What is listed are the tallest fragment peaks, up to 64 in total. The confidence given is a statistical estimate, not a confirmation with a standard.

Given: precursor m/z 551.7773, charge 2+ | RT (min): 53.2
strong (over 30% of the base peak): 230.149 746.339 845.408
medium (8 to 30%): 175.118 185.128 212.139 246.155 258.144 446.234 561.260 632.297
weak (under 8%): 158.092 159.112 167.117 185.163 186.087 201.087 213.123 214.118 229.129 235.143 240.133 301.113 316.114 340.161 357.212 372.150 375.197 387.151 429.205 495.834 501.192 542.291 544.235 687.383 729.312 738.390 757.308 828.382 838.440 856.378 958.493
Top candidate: (cam)-SIVNADAEAR
Match probability: 85%
PTMs: carbamidomethylation on the N-terminus
Precursor error: -1.3 ppm
Matched intensity: 88%
Bonds covered: 9 of 9
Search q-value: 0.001
Annotated peaks: 175.12 y1, 246.16 y2, 375.20 y3, 446.23 y4, 561.26 y5, 632.30 y6, 746.34 y7, 845.41 y8, 958.49 y9, 258.14 b2, 357.21 b3, 542.29 b5, 158.09 y1-NH3, 229.13 y2-NH3, 429.21 y4-NH3, 544.24 y5-NH3, 729.31 y7-NH3, 828.38 y8-NH3, 240.13 b2-H2O, 230.15 a2, 186.09 internal-NA, 201.09 internal-AE, 214.12 internal-VN, 301.11 internal-NAD, 316.11 internal-DAE, 372.15 internal-NADA, 387.15 internal-ADAE

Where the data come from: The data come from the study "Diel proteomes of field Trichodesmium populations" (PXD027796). Experimental condition: organism: Trichodesmium; material: colonies of mixed morphology; setting: open ocean surface, subtropical Atlantic; extract: SDS protein extract, tryptic digest. Proteins were proteolysed with trypsin. The experiment used Q Exactive HF as its mass spectrometer.